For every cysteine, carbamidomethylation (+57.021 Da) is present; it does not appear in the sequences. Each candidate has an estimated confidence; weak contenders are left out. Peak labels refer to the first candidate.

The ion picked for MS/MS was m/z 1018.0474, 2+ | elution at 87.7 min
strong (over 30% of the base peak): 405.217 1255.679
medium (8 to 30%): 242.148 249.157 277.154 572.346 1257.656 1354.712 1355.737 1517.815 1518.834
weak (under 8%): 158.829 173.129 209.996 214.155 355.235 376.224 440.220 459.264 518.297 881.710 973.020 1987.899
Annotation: 572.346: y5 | 1255.679: y11 | 1354.712: y12 | 1517.815: y13 | 277.154: b2 | 405.217: b3 | 518.297: b4 | 249.157: a2 | 214.155: internal-LQ-CO | 242.148: internal-LQ | 355.235: internal-LQL | 376.224: internal-LYV
Proposed peptide: YLQLYVPTQEVEQLVGR (fairly confident, 90%)
PTMs: none
Formula: C93H147N23O28
Precursor mass error: +0.8 ppm
Bonds covered: 6 of 16
Taxon: Streptococcus pneumoniae

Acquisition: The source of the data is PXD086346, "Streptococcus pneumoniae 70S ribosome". Biological source: Streptococcus pneumoniae TIGR4. Recorded for this sample: strain: TIGR4; material: purified 70S ribosome; extract: in-gel trypsin digest, three gel slices. Enzyme used for proteolysis: trypsin. The instrument in this experiment was Q Exactive HF.